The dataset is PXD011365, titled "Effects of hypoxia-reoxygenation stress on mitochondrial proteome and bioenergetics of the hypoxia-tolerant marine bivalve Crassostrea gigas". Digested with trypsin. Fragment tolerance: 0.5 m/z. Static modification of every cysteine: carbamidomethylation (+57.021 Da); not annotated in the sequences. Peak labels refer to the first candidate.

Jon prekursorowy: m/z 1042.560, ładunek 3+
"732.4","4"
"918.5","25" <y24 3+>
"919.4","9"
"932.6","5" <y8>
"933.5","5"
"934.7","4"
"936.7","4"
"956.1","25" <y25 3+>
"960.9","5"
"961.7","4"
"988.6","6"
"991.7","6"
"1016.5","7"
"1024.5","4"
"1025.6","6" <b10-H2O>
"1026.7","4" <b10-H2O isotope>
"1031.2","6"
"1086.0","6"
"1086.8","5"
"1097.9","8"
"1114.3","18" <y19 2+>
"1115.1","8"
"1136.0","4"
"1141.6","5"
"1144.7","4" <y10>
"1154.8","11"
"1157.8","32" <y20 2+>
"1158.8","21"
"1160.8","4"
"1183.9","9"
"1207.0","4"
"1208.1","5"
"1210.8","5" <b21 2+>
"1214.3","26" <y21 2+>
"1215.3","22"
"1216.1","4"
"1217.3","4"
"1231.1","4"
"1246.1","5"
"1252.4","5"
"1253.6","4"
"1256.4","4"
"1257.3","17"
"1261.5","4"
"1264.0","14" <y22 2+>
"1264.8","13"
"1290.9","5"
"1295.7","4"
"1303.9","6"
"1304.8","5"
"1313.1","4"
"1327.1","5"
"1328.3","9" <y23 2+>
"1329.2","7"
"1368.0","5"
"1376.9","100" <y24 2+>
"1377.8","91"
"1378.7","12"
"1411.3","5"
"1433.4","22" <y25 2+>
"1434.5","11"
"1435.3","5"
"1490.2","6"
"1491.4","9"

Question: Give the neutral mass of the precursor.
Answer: That works out to 3124.658 Da: (m/z − 1.00728) × 3.

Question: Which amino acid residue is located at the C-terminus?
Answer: Lysine, K.

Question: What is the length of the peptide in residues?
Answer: 27 amino acid residues.

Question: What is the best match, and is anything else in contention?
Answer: YPLPEVLSGSYLLTEYRPDLITMVLDK (confidence 0.90)